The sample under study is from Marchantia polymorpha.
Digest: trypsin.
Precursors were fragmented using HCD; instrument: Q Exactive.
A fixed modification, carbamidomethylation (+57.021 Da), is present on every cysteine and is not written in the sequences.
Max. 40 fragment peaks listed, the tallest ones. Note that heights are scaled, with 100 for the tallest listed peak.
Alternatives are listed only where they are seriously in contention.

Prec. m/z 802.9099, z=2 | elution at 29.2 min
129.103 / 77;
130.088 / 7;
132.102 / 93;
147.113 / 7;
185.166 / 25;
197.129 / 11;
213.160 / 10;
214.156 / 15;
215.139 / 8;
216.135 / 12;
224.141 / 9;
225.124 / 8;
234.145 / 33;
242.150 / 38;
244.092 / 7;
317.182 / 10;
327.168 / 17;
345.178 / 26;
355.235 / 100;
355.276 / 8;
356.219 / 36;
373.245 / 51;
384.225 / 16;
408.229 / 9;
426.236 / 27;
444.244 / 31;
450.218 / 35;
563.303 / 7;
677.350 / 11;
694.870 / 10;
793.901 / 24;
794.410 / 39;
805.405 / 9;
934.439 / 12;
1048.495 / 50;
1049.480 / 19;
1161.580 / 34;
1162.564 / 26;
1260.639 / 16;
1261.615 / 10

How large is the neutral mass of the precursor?
With 1.00728 as the proton mass, (m/z − 1.00728) × 2 = 1603.805 Da.

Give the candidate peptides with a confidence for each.
1. ESKVINEQNISESK | secure

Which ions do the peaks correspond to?
y1-H2O (129.103), y1-NH3 (130.088), y1 (147.113), internal VI-CO (185.166), internal VI (213.160), y2-H2O (216.135), y2 (234.145), internal NE (244.092), a3 (317.182), b3-H2O (327.168), b3 (345.178), b4-H2O (426.236), b4 (444.244), y4 (450.218), y5 (563.303), y6 (677.350), y12(2+) (694.870), precursor-H2O(2+) (793.901), precursor-NH3(2+) (794.410), y7 (805.405), y8 (934.439), y9 (1048.495), y10 (1161.580), y11 (1260.639)

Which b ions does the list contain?
b3 and b4.